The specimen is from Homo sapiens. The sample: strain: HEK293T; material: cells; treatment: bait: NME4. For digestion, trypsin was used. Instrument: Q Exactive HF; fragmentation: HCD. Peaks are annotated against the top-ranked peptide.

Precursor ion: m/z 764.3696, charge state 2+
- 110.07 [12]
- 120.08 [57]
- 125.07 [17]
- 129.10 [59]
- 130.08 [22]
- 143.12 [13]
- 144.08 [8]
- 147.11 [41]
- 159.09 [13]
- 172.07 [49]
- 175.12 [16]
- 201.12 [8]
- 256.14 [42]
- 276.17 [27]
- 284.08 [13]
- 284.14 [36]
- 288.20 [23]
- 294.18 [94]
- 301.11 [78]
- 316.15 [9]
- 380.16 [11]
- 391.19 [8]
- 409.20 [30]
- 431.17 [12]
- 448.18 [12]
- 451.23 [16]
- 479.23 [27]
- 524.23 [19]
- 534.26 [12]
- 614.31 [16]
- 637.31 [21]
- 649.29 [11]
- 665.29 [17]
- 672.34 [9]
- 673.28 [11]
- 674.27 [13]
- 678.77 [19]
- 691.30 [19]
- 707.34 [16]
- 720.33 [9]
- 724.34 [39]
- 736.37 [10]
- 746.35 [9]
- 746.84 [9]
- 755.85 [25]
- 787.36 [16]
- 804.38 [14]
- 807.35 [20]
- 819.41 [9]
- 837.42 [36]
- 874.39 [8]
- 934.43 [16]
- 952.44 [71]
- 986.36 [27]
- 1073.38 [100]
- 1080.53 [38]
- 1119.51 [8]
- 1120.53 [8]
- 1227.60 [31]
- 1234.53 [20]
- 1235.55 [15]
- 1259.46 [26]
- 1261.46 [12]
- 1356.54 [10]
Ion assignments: y1 +K = 147.11, y2 +F = 294.18, y3 +D = 409.20, y4 +D = 524.23, y5 +L = 637.31, y6 +S = 724.34, y7 +L = 837.42, y8 +D = 952.44, y9 +K = 1080.53, y10 +F = 1227.60, y10(2+) = 614.31, y12(2+) +GE = 707.34, b2 +NG = 172.07, b3 +E = 301.11, b4 +F = 448.18, b6 +KD = 691.30, b7 +L = 804.38, b10 +SLD = 1119.51, b11 +D = 1234.53, y1-18 = 129.10, y1-17 = 130.08, y2-18 = 276.17, y3-18 = 391.19, y7-18 = 819.41, y8-18 = 934.43, b3-17 = 284.08, b6-18 = 673.28, b6-17 = 674.27, b8-17 = 874.39, a2 = 144.08, p-17(2+) = 755.85, internal LS = 201.12, internal SLDD = 431.17, imm. F = 120.08
Leading candidate: NGEFKDLSLDDFK (99%)
PTMs: none; Chemical formula: C68H102N16O24; Protein: Thioredoxin-dependent peroxide reductase, mitochondrial (PRDX3, P30048); Measured neutral mass: 1526.725 Da; Termini: one end was not made by the enzyme; Stretches of unproven order: none